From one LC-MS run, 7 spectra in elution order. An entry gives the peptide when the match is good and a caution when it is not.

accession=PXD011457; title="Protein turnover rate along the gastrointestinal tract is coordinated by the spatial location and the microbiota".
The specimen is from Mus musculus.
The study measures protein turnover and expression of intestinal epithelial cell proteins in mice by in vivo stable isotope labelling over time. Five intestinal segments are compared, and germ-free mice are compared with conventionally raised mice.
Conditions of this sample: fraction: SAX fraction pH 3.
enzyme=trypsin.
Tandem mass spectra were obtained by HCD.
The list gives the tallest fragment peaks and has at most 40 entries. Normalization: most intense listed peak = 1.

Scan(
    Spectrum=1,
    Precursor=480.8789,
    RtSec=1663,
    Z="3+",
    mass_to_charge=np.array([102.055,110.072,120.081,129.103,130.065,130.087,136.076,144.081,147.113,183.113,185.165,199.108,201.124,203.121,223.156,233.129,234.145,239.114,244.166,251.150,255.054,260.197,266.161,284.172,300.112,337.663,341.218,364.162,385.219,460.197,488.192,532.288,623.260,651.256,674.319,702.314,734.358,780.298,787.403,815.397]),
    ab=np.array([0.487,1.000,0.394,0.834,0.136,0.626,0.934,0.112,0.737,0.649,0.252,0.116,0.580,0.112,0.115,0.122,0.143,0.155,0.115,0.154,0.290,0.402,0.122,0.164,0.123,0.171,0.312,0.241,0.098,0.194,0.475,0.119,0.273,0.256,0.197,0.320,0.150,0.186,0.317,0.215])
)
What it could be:
- C[Pyro-carbamidomethyl]RTSYEEFTHK, likely
Precursor neutral mass: 1439.615 Da
Interpreted peaks: 102.055 Imm-E, 110.072 Imm-H, 120.081 Imm-F, 129.103 y1-H2O, 130.087 y1-NH3, 136.076 Imm-Y, 147.113 y1, 239.114 internal TH, 266.161 y2-H2O, 284.172 y2, 300.112 b2, 385.219 y3, 460.197 a4, 488.192 b4, 532.288 y4, 623.260 a5, 651.256 b5, 780.298 b6

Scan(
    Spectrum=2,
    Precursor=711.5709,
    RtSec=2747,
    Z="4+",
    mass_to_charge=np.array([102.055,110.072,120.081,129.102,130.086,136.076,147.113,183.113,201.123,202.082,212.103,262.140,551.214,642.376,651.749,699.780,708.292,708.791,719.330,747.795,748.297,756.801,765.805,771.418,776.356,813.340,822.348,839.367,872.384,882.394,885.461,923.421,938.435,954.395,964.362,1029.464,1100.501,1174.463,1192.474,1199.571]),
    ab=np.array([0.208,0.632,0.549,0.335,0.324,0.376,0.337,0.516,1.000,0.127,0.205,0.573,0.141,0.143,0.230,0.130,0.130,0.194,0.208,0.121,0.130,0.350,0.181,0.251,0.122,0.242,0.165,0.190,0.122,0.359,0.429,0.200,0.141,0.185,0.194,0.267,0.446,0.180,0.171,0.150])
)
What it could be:
- EVSC[Carbamidomethyl]LRDC[Carbamidomethyl]GDHSNLVAFYGREDDK selected as M+1, very likely
Precursor neutral mass: 2842.254 Da (M+1 peak)
Interpreted peaks: 102.055 a1, 110.072 Imm-H, 120.081 Imm-F, 129.102 y1-H2O, 130.086 y1-NH3, 136.076 Imm-Y, 147.113 y1, 201.123 a2, 202.082 internal SN, 262.140 y2, 699.780 b12-H2O 2+, 708.791 b12 2+, 719.330 y6, 756.801 b13-H2O 2+, 765.805 b13 2+, 813.340 b14-H2O 2+, 822.348 b14 2+, 882.394 y7, 1029.464 y8, 1100.501 y9, 1174.463 b10-H2O, 1192.474 b10, 1199.571 y10

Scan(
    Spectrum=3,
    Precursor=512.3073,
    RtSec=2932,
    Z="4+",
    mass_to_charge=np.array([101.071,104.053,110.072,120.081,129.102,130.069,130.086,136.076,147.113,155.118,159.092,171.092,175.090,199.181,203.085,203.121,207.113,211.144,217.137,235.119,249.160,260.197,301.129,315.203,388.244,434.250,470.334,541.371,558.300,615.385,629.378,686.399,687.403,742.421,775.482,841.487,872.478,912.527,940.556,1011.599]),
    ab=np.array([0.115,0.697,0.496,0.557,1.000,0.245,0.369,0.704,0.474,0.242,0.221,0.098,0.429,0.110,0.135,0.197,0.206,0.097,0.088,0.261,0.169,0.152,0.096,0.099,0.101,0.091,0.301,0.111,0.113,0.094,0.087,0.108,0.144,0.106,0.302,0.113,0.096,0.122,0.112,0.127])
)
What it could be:
- MASATRVVQVVKPHAPLIK selected as M+1, very likely
Precursor neutral mass: 2045.200 Da (M+1 peak)
Interpreted peaks: 101.071 Imm-Q, 104.053 Imm-M, 110.072 Imm-H, 129.102 y1-H2O, 130.086 y1-NH3, 147.113 y1, 175.090 a2, 203.085 b2, 260.197 y2, 388.244 y7 2+, 434.250 internal KPHA, 470.334 y4, 541.371 y5, 615.385 y11 2+, 629.378 internal PHAPLI, 775.482 y7

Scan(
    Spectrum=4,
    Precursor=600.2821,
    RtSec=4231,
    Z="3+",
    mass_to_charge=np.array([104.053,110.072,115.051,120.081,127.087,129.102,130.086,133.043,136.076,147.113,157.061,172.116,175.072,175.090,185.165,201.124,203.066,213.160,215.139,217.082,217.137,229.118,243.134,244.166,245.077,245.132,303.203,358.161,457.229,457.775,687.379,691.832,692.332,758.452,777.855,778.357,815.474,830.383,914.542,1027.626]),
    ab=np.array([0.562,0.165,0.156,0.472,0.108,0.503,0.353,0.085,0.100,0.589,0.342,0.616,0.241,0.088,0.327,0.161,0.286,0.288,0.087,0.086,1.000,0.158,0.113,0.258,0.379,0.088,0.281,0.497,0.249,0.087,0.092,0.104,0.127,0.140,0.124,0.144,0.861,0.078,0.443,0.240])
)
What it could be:
- MLGN[Deamidated]GRLEAMC[Carbamidomethyl]FDGVK, toss-up
Precursor neutral mass: 1797.824 Da
Interpreted peaks: 104.053 Imm-M, 120.081 Imm-F, 129.102 y1-H2O, 130.086 y1-NH3, 133.043 Imm-C(cam), 147.113 y1, 217.137 a2, 245.132 b2, 303.203 y3, 691.832 y12 2+, 692.332 y12 2+ M+1, 777.855 y14 2+, 778.357 y14 2+ M+1

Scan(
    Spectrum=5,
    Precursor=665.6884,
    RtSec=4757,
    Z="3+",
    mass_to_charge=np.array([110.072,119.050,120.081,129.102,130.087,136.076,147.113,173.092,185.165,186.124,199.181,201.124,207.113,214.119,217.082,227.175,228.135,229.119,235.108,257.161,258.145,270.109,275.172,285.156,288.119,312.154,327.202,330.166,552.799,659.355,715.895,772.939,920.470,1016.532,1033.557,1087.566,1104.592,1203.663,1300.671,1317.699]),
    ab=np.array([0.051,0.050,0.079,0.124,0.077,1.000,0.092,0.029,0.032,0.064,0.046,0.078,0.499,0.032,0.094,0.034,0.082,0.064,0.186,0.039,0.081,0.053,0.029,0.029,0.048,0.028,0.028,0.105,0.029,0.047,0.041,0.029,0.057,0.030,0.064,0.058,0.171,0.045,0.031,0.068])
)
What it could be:
- YATDLLNVALNRNFNQK selected as M+1, near certain
Precursor neutral mass: 1994.043 Da (M+1 peak)
Interpreted peaks: 120.081 Imm-F, 129.102 y1-H2O, 130.087 y1-NH3, 136.076 Imm-Y, 147.113 y1, 173.092 internal AT, 186.124 internal NV-CO, 199.181 internal LL-CO, 201.124 internal DL-CO, 207.113 a2, 214.119 internal NV, 217.082 internal TD, 227.175 internal LL, 228.135 internal LN, 229.119 internal DL, 235.108 b2, 257.161 y2-H2O, 258.145 y2-NH3, 270.109 internal ATD-H2O, 275.172 y2, 285.156 internal NVA, 288.119 internal ATD, 312.154 internal TDL-H2O, 327.202 internal LNV, 330.166 internal TDL, 552.799 y9 2+, 659.355 y11 2+, 715.895 y12 2+, 920.470 y7, 1016.532 y8-NH3, 1033.557 y8, 1087.566 y9-NH3, 1104.592 y9, 1203.663 y10, 1300.671 y11-NH3, 1317.699 y11

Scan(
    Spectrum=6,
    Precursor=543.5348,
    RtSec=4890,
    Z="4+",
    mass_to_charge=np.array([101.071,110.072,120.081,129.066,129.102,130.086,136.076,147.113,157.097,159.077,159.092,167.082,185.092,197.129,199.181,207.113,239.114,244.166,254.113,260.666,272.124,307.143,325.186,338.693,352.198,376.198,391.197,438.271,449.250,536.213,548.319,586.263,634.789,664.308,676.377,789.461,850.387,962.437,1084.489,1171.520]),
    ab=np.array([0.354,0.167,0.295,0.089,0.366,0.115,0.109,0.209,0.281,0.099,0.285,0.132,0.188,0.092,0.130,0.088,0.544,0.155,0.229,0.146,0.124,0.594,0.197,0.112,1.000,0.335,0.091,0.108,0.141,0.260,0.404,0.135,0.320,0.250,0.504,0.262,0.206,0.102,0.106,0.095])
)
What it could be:
- THLPVQLLPSSFWKNDC[Carbamidomethyl]K selected as M+1, near certain
Precursor neutral mass: 2170.110 Da (M+1 peak)
Interpreted peaks: 101.071 Imm-Q, 110.072 Imm-H, 120.081 Imm-F, 129.102 y1-H2O, 130.086 y1-NH3, 147.113 y1, 157.097 internal PS-CO, 159.092 Imm-W, 167.082 internal PS-H2O, 185.092 internal PS, 197.129 internal PV, 239.114 b2, 254.113 internal PSS-H2O, 272.124 internal PSS, 307.143 y2, 325.186 internal PVQ, 338.693 b6 2+, 352.198 b3, 438.271 internal LPVQ, 449.250 b4, 536.213 y4, 548.319 b5, 586.263 y9 2+, 634.789 y10 2+, 664.308 y5, 676.377 b6, 789.461 b7, 850.387 y6, 1084.489 y8, 1171.520 y9

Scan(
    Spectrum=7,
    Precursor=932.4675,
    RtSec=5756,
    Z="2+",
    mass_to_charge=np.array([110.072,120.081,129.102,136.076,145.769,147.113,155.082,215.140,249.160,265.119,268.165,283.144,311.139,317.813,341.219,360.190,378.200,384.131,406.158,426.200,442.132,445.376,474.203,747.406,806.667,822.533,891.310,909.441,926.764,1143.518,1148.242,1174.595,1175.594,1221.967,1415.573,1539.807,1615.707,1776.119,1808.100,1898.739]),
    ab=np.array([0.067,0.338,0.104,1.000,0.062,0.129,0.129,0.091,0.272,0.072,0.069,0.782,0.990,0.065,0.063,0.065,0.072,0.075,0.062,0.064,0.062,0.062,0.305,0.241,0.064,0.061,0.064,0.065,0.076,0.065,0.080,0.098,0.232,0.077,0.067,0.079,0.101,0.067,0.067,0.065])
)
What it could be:
- YFYITPGIC[Carbamidomethyl]PSLATMK selected as M+2, likely
Precursor neutral mass: 1862.920 Da (M+2 peak)
Interpreted peaks: 120.081 Imm-F, 129.102 y1-H2O, 136.076 Imm-Y, 147.113 y1, 155.082 internal PG, 215.140 internal IT, 268.165 internal PGI, 283.144 a2, 311.139 b2, 360.190 internal YIT-H2O, 378.200 internal YIT, 474.203 b3, 747.406 y7, 1174.595 y11, 1175.594 y11 M+1